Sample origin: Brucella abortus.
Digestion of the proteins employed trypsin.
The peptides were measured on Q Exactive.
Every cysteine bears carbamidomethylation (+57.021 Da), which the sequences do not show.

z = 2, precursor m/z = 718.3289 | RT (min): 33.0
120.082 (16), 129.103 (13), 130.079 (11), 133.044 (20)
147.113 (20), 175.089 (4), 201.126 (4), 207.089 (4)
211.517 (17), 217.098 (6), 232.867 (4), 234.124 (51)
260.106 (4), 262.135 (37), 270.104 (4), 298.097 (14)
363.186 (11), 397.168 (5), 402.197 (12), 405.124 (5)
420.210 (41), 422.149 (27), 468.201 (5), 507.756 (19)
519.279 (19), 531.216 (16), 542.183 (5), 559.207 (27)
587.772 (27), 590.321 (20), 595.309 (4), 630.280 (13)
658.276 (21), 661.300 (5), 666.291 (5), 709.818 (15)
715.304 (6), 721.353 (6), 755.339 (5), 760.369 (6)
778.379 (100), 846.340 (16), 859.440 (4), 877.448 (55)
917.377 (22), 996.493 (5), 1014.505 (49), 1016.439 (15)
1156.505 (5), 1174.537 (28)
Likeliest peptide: NFCHVGMAVGTDK
Confidence: 0.99
Formula: C60H94N18O19S2; Precursor mass error: +3.4 ppm; Intensity explained: 88%; Backbone bonds with an ion: 11 of 12; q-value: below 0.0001; Protein: Dihydrolipoyllysine-residue succinyltransferase component of 2-oxoglutarate dehydrogenase complex (sucB, Q57AX6)
Explained peaks: 147.11: y1; 363.19: y3; 420.21: y4; 519.28: y5; 590.32: y6; 721.35: y7; 778.38: y8; 877.45: y9; 1014.51: y10; 507.76: y10^2; 1174.54: y11; 587.77: y11^2; 661.30: y12^2; 422.15: b3; 559.21: b4; 658.28: b5; 715.30: b6; 846.34: b7; 917.38: b8; 1016.44: b9; 129.10: y1-H2O; 402.20: y4-H2O; 760.37: y8-H2O; 859.44: y9-H2O; 996.49: y10-H2O; 405.12: b3-NH3; 542.18: b4-NH3; 1156.51: b11-H2O; 234.12: a2; 531.22: a4; 630.28: a5; 709.82: p-NH3^2; 260.11: internal GMA; 270.10: internal CH-CO; 298.10: internal CH; 397.17: internal CHV; 120.08: immonium F; 133.04: immonium C(cam)